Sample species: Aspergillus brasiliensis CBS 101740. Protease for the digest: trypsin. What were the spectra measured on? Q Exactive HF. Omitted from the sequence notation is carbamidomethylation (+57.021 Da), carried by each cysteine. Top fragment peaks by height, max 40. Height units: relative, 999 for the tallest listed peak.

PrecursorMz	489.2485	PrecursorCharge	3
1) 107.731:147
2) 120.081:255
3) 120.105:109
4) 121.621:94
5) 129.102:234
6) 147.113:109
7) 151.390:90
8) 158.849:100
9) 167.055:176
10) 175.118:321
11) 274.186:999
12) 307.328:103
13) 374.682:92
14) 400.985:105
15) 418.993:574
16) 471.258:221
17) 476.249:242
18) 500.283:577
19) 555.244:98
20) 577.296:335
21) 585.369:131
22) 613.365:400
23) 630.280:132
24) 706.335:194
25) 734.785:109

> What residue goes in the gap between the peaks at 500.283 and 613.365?
The step is 113.082; leucine or isoleucine (L/I) has residue mass 113.084 and matches it.

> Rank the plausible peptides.
LRTEIM(ox)ETSDVR, near certain

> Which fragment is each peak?
175.118 = y1, 274.186 = y2, 476.249 = y4, 500.283 = b4, 577.296 = y5, 585.369 = a5, 613.365 = b5, 706.335 = y6